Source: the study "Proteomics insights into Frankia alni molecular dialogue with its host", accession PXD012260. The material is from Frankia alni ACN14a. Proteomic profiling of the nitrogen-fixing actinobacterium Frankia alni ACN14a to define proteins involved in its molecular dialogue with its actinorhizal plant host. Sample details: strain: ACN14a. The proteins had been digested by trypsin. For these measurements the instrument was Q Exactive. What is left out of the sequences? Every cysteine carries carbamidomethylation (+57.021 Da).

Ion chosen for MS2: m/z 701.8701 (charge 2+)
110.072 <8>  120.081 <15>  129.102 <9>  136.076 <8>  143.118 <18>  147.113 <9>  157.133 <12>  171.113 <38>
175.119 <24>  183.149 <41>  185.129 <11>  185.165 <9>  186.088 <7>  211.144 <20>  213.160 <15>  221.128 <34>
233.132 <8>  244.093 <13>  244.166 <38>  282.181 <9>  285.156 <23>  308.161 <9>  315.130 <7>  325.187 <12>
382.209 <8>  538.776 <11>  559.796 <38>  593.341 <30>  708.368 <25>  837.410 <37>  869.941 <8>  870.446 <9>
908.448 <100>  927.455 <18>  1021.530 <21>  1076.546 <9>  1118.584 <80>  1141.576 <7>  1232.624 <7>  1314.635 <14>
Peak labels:
y1	175.12
y5	593.34
y6	708.37
y7	837.41
y8	908.45
y9	1021.53
y10	1118.58
y10++	559.80
y11	1232.62
b2	171.11
b3	285.16
b4	382.21
a2	143.12
int IA-CO	157.13
int PI-CO	183.15
int IA	185.13
int AN	186.09
int PI	211.14
int PIA	282.18
int NPI	325.19
Y immonium	136.08
Ranking:
1. VANPIAEDAAYLR | 0.99
Formula: C62H99N17O20; Calculated monoisotopic mass: 1401.7252 Da; Matched intensity: 70%; Source protein: Phenylalanine--tRNA ligase beta subunit (pheT, Q0RFA4); Taxon: Frankia alni; Neutral mass: 1401.726 Da